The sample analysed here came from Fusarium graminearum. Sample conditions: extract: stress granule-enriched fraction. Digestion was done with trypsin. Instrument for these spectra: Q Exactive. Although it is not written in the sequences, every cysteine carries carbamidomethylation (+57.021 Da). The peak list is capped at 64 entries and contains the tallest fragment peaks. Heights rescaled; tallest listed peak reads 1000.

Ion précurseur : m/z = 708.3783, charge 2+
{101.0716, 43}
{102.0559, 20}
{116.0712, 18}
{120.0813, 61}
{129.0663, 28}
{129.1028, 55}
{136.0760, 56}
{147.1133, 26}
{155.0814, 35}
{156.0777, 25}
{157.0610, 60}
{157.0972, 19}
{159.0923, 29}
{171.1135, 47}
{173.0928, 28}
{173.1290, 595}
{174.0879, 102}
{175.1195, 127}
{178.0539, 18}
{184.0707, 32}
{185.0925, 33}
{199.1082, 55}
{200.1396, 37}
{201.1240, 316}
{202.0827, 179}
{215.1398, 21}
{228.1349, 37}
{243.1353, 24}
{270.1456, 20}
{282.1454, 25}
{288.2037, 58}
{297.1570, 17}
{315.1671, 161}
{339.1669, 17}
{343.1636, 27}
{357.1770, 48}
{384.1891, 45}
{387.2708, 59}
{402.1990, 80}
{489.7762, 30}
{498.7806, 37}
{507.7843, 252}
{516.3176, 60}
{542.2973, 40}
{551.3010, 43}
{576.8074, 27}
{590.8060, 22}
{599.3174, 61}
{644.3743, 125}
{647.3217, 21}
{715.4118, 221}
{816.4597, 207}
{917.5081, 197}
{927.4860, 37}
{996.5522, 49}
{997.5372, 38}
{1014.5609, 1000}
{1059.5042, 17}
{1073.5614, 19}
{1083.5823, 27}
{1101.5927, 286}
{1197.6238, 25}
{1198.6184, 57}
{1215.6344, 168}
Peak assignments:
101.0716 imm(Q)
102.0559 imm(E)
155.0814 TA-H2O internal
157.0972 SP-CO internal
171.1135 PT-CO internal
173.0928 TA internal
173.1290 a2
174.0879 NS-CO internal
175.1195 y1
184.0707 NS-H2O internal
185.0925 SP internal
199.1082 PT internal
200.1396 LN-CO internal
201.1240 b2
202.0827 NS internal
228.1349 LN internal
288.2037 y2
297.1570 b3-H2O
315.1671 b3
339.1669 QEV-H2O internal
357.1770 QEV internal
384.1891 b4-H2O
387.2708 y3
402.1990 b4
498.7806 y9-H2O^2
507.7843 y9^2
516.3176 y4
542.2973 y10-H2O^2
551.3010 y10^2
599.3174 y11-H2O^2
644.3743 y5
715.4118 y6
816.4597 y7
917.5081 y8
996.5522 y9-H2O
997.5372 y9-NH3
1014.5609 y9
1083.5823 y10-H2O
1101.5927 y10
1197.6238 y11-H2O
1198.6184 y11-NH3
1215.6344 y11
First choice: SLNSPTTAQEVLR - 99%
PTMs: none
Elemental formula: C59H102N18O22
Calculated mass: 1414.7416 Da
Error: +0.3 ppm
Matched intensity: 88%
Taxon: Gibberella zeae
Order not shown by the fragments: S1-L2